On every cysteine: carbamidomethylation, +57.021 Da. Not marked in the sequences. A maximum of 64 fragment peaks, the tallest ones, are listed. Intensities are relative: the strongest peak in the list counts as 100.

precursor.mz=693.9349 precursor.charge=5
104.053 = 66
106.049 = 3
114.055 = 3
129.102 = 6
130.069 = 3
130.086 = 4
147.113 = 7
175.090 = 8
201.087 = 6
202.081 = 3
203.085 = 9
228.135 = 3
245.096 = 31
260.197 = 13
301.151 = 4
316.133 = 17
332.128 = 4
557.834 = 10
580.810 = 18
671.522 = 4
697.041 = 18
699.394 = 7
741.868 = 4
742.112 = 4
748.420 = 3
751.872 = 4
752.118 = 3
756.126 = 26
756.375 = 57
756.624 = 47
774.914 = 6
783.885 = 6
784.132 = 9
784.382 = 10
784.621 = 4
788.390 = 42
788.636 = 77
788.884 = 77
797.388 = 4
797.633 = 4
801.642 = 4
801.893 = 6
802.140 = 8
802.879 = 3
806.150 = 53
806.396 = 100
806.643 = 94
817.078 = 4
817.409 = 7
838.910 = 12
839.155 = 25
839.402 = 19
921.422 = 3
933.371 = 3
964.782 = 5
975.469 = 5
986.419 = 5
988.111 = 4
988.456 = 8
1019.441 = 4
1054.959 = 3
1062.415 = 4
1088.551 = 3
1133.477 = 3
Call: (+42.01)-AMAEGERTECAEPPRDEPPADGALKRAEELK
Match confidence: 90%
Mods: acetylation on the N-terminus | Calculated mass: 3464.6300 Da | Mass error: +2.3 ppm | Protein: Serine/threonine-protein phosphatase 5 (PPP5C, P53041) | Precursor neutral mass: 3464.638 Da
Ion assignments:
- Imm-M, 104.053
- b(1)+, 114.055
- y(1)-H2O+, 129.102
- y(1)-NH3+, 130.086
- y(1)+, 147.113
- b(2)+, 245.096
- y(2)+, 260.197
- b(3)+, 316.133
- y(10)++, 557.834
- y(19)+++, 697.041
- y(13)++, 699.394
- y(22)+++, 817.078
- y(22)+++ iso1, 817.409
- b(17)++, 986.419

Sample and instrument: organism=Homo sapiens. Experimental condition: extract: whole proteome; method: triplex SILAC (light/medium/heavy), basic reversed-phase fractionation, Q Exactive; silac mix: light DMSO, medium lenalidomide 1 uM, heavy lenalidomide 10 uM; fraction: 11. Proteins were digested with trypsin. The method of fragmentation was HCD.